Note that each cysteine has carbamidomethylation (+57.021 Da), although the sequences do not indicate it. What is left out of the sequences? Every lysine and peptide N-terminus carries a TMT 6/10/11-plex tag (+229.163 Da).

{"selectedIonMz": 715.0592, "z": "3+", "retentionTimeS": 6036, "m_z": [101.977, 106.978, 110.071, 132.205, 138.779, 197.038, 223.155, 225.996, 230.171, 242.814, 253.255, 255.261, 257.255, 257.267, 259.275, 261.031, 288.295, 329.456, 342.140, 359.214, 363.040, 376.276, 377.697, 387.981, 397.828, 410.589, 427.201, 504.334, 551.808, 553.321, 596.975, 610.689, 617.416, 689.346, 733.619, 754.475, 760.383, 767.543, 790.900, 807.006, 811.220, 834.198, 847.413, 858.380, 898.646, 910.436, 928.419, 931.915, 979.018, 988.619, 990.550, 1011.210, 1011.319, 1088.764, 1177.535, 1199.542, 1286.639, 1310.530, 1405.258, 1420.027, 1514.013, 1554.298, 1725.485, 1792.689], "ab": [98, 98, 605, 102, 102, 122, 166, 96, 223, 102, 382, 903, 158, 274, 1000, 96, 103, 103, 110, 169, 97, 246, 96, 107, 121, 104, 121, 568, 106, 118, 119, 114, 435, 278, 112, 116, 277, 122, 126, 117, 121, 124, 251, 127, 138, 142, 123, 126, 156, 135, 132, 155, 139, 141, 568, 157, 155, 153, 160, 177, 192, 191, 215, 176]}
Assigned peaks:
H immonium 110.071
cleaved tag 230.171
b1 359.214
y1 376.276
y2 504.334
y3 617.416
b4 689.346
y4 754.475
b5 760.383
b6 847.413
b9 1177.535
Best candidate: ELGCASNSEIVHLQK (99%)
Precursor mass error: +2.3 ppm; Intensity explained: 30%; Precursor neutral mass: 2142.156 Da; Peptide ends: one end was not made by the enzyme

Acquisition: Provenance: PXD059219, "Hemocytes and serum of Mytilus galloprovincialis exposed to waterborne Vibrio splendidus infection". Sample source (organism): Mytilus galloprovincialis. Cleaved with trypsin. The peptides were measured on LTQ Orbitrap Elite.